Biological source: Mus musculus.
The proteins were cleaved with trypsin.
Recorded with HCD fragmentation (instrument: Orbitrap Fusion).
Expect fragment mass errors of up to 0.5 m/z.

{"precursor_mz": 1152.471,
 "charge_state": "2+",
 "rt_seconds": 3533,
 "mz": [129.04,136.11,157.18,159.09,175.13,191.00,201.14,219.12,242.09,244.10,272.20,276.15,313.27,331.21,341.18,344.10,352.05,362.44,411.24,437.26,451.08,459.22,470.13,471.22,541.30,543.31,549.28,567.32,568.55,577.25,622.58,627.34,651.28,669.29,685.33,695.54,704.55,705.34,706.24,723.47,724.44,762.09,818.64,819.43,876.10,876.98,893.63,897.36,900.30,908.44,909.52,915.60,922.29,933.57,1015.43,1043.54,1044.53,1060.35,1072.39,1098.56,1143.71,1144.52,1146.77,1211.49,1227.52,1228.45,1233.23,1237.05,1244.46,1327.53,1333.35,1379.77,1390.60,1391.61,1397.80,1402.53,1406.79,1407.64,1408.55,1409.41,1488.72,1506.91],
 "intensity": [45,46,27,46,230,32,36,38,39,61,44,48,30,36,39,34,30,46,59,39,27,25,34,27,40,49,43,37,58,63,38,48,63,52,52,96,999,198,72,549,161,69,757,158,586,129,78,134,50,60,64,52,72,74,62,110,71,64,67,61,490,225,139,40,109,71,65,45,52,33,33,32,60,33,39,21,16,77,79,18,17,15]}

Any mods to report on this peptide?
Negative.

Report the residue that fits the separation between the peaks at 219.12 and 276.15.
The gap equals 57.03 and corresponds to glycine (G), which has a residue mass of 57.02.

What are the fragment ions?
704.55 [y12 2+]; 818.64 [y14 2+]; 876.10 [y15 2+]; 723.47 [y6]; 1143.71 [prec-H2O 2+]; 175.13 [y1]; 724.44 [y6 isotope]; 897.36 [b8]; 1043.54 [y18 2+]; 1227.52 [y11-NH3]; 695.54 [y12-H2O 2+]; 1408.55 [y12 isotope]; 1407.64 [y12]; 933.57 [y16 2+]; 1228.45 [y11-NH3 isotope]; 1060.35 [b9]; 651.28 [b6-H2O]; 1390.60 [y12-NH3]; 908.44 [y8-NH3]; 411.24 [a4]; 1244.46 [y11]; 669.29 [b6]; 543.31 [y5-NH3]; 276.15 [b3]; 136.11 [imm. Y]; 219.12 [b2]; 331.21 [y2]; 201.14 [b2-H2O]; 1391.61 [y12-NH3 isotope]; 191.00 [a2]; 313.27 [y2-H2O]; 157.18 [y1-H2O]

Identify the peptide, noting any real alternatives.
{"SMGYDDLDYGMMSDYGTARR": "99%"}